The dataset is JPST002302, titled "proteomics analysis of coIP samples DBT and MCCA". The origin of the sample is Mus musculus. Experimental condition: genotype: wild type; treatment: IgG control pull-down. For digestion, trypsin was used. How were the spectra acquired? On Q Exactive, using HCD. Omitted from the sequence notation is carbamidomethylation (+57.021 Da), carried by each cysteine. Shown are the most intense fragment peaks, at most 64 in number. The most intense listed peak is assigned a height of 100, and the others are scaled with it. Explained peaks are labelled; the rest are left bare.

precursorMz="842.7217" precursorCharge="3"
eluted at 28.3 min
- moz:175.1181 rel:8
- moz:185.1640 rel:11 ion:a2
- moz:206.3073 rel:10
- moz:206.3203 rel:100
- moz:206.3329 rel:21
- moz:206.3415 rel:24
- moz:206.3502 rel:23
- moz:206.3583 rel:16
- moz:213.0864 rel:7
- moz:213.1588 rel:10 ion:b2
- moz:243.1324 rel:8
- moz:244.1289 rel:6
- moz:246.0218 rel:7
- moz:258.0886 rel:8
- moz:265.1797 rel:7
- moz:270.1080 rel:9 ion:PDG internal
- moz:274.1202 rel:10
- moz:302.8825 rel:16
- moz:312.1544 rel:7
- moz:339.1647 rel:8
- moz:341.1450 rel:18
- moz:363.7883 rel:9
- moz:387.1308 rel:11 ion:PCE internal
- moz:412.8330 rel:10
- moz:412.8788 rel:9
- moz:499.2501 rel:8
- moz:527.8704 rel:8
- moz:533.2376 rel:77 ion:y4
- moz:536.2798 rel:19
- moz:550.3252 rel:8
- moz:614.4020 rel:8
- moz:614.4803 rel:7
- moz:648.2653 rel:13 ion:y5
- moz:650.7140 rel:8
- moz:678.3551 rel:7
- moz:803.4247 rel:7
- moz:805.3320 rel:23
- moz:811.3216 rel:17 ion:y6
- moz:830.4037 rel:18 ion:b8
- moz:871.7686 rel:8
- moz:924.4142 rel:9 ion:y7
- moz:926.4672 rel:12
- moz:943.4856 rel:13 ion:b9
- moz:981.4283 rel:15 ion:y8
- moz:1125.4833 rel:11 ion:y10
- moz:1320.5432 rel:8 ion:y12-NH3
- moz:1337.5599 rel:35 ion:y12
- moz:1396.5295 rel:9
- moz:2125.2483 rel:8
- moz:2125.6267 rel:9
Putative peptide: VLECLASGIVM(ox)PDGSGIYDPCEK (confidence 90%)
Mods: oxidation on M11
Chemical formula: C107H172N26O38S3
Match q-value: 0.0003
From protein: Interleukin enhancer-binding factor 3 (Ilf3, Q9Z1X4)
Species: Mus musculus